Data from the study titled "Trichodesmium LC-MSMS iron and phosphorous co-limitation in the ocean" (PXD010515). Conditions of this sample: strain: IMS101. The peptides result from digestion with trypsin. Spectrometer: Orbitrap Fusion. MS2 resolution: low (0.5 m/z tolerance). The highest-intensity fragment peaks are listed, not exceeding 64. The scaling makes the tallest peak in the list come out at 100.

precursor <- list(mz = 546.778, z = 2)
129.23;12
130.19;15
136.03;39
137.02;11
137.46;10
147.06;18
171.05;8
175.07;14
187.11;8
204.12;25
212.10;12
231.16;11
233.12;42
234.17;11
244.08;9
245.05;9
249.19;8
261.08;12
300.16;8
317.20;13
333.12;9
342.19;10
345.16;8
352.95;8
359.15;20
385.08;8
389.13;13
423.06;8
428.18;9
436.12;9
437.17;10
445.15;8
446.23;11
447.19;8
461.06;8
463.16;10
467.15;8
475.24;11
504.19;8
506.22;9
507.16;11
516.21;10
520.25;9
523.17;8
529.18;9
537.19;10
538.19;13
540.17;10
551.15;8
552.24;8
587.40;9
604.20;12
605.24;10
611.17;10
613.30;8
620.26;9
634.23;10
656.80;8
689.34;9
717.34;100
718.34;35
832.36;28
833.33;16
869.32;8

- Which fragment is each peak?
  175.07,y(1)
359.15,y(3)
506.22,y(4)
620.26,y(5)
717.34,y(6)
832.36,y(7)
261.08,b(2)
342.19,y(3)-NH3
233.12,a(2)
244.08,y(2)-H2O or b(2)-NH3
718.34,y(6) 13C
833.33,y(7) 13C

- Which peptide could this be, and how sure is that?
  FIDPNFPSR
Confidence: near certain

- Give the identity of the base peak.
  m/z 717.34 corresponds to y(6), i.e. the last 6 residues (PNFPSR), charge 1+.